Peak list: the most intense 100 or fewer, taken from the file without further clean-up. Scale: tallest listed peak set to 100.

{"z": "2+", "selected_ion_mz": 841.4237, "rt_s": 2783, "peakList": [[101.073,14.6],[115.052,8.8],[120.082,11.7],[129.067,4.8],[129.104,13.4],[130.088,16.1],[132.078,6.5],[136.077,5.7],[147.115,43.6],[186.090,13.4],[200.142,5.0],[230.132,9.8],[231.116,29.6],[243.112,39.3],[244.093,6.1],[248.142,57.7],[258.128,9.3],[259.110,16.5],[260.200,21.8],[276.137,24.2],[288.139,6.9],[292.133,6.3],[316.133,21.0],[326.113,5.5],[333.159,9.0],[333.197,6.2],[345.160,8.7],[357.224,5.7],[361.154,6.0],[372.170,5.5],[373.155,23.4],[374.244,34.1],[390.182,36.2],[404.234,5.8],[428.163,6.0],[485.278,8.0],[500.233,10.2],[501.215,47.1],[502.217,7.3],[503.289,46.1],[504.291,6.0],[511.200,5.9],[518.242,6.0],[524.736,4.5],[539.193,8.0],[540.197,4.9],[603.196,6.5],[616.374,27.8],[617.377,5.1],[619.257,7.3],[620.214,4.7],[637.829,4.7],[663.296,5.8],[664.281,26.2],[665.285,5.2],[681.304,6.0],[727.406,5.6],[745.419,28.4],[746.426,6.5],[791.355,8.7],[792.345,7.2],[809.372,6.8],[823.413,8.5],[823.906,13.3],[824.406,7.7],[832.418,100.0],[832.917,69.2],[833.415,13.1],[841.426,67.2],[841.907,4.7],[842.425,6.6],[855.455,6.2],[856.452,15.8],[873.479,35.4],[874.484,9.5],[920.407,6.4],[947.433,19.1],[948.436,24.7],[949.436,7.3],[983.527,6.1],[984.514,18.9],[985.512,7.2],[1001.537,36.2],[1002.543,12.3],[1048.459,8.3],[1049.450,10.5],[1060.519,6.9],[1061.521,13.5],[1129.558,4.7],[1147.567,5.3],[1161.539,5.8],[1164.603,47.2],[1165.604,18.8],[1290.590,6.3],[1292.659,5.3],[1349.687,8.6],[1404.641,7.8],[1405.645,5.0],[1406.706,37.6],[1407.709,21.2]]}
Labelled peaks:
147.115,y1
260.200,y2
374.244,y3
503.289,y4
616.374,y5
745.419,y6
873.479,y7
1001.537,y8
1164.603,y9
1292.659,y10
1349.687,y11
1406.706,y12
276.137,b2
333.159,b3
390.182,b4
518.242,b5
681.304,b6
809.372,b7
129.104,y1-H2O
130.088,y1-NH3
485.278,y4-H2O
727.406,y6-H2O
856.452,y7-NH3
983.527,y8-H2O
984.514,y8-NH3
1147.567,y9-NH3
637.829,y10-H2O^2
258.128,b2-H2O
259.110,b2-NH3
316.133,b3-NH3
372.170,b4-H2O
373.155,b4-NH3
500.233,b5-H2O
501.215,b5-NH3
663.296,b6-H2O
664.281,b6-NH3
791.355,b7-H2O
792.345,b7-NH3
920.407,b8-NH3
1048.459,b9-H2O
1049.450,b9-NH3
1161.539,b10-H2O
1290.590,b11-H2O
1404.641,b12-H2O
101.073,a1
248.142,a2
832.418,precursor-H2O^2
841.426,precursor^2
115.052,internal GG
186.090,internal GQ
243.112,internal GGQ
244.093,internal EN
292.133,internal QY
120.082,imm. F
136.077,imm. Y
502.217,b5-NH3 iso1
504.291,y4 iso1
617.377,y5 iso1
665.285,b6-NH3 iso1
746.426,y6 iso1
832.917,precursor-H2O^2 iso1
833.415,precursor-H2O^2 iso2
874.484,y7 iso1
985.512,y8-NH3 iso1
1002.543,y8 iso1
1165.604,y9 iso1
1405.645,b12-H2O iso1
1407.709,y12 iso1
Top candidate: QFGGQYQQEIENIK
Confidence: confident
Modifications: none
Chemical formula: C74H112N20O25
Theoretical neutral mass: 1680.8107 Da
Explained intensity: 83%
Bond coverage: 12 of 13
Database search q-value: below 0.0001
Order not shown by the fragments: Q1-F2

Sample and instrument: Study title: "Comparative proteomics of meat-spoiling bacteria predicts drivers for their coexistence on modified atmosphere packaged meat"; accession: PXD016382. Conditions of this sample: material: bacterial cells; medium: meat simulation medium; time: exponential growth phase. Protease: trypsin. Mass spectrometer: Q Exactive HF-X. Fragmentation method: HCD.